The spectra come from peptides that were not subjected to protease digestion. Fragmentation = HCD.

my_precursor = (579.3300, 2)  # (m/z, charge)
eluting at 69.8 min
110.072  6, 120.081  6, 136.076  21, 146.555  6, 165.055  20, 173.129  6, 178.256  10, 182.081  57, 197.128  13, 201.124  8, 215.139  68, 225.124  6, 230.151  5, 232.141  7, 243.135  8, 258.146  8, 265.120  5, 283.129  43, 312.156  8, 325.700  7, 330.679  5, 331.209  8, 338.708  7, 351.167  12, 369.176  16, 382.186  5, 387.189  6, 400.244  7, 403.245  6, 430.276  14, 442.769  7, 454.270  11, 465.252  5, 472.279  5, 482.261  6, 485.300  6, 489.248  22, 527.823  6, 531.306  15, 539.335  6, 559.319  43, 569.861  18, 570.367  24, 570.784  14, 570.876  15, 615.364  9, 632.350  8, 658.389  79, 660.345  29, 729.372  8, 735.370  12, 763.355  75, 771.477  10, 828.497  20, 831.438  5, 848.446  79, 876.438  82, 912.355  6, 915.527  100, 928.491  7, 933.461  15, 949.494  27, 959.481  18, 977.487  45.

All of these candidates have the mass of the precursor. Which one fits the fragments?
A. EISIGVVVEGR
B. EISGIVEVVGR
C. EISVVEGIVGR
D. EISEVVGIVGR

B
The matched b and y ions number 6 for A, 10 for B, 5 for C and 5 for D.

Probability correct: 99%
Marked peaks: 215.14 a2, 225.12 b2-H2O, 232.14 y2, 243.14 b2, 258.15 internal-ISG, 312.16 b3-H2O, 331.21 y3, 369.18 b4-H2O, 387.19 b4, 430.28 y4, 482.26 b5-H2O, 559.32 y5, 658.39 y6, 771.48 y7, 828.50 y8, 915.53 y9
Likely also present: RVFQECLTY [z=2] - 182.08 y1, 283.13 y2, 403.25 b3, 531.31 b4, 660.35 b5, 763.36 b6, 876.44 b7, 977.49 b8